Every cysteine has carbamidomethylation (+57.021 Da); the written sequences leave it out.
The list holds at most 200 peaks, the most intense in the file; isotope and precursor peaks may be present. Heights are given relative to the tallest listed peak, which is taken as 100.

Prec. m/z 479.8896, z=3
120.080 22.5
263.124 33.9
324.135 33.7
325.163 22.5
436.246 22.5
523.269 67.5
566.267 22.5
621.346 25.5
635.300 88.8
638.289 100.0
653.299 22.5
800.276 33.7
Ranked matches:
#1 HWEISFDSNFR (confidence 90%)
Formula: C66H88N18O19 | Theoretical neutral mass: 1436.6473 Da | Precursor mass error: -0.2 ppm | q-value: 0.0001 | Source protein: Cubilin (Cubn, Q9JLB4) | Organism: Mus musculus | Observed mass: 1436.647 Da | Residues whose order the peaks leave open: H1-I4, S8-R11
Identified fragments: 523.27 y4, 638.29 y5 +D, 566.27 b4, 653.30 b5 +S, 635.30 b5-H2O, 120.08 imm(F)

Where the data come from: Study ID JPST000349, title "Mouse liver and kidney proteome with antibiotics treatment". The sample derives from Mus musculus. Liver and kidney membrane fractions (crude and plasma membrane), digested and analysed on a TripleTOF 5600 in information-dependent acquisition mode. The sample: material: kidney. Proteolytic enzyme: trypsin. Spectra were acquired on TripleTOF 5600.